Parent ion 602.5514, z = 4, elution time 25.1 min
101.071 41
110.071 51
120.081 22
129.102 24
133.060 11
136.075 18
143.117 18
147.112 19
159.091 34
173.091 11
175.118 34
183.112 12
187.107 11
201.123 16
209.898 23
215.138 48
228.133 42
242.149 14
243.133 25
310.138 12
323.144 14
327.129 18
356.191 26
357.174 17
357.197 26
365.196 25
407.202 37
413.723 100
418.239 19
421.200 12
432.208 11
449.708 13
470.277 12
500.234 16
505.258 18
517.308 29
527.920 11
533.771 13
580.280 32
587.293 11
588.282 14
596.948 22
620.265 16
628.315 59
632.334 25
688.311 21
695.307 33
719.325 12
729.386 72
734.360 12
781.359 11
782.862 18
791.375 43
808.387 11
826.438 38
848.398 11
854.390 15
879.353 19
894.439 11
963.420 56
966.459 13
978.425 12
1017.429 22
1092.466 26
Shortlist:
#1 GGAHHLDLRPSNPNDPPDVTAAR 90%
Chemical formula: C101H159N35O34
Precursor mass error: -1.0 ppm
Intensity explained: 40%
Precursor neutral mass: 2406.176 Da
Peak identities:
| m/z | ion |
|---|---|
| 110.071 | immonium H |
| 175.118 | y1+ |
| 310.138 | internal DPP |
| 323.144 | b4+ |
| 327.129 | internal PND |
| 356.191 | y7-H2O++ |
| 365.196 | y7++ |
| 413.723 | y8++ |
| 418.239 | y4+ |
| 517.308 | y5+ |
| 527.920 | b15+++ |
| 628.315 | b12++ |
| 632.334 | y6+ |
| 688.311 | b7+ |
| 729.386 | y7+ |
| 782.862 | b15-NH3++ |
| 791.375 | b15++ |
| 826.438 | y8+ |
Likely co-fragmented peptide: VFDREGHGTIDSGNFR/3 at m/z 602.96, with y5+ 580.280, y6+ 695.307, y7+ 808.387, y9+ 966.459

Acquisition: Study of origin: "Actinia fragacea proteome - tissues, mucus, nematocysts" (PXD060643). The sample comes from Actinia fragacea. The sample: extract: SDT buffer protein extract, trypsin digest. The sample was digested using trypsin. For these measurements the instrument was Q Exactive HF.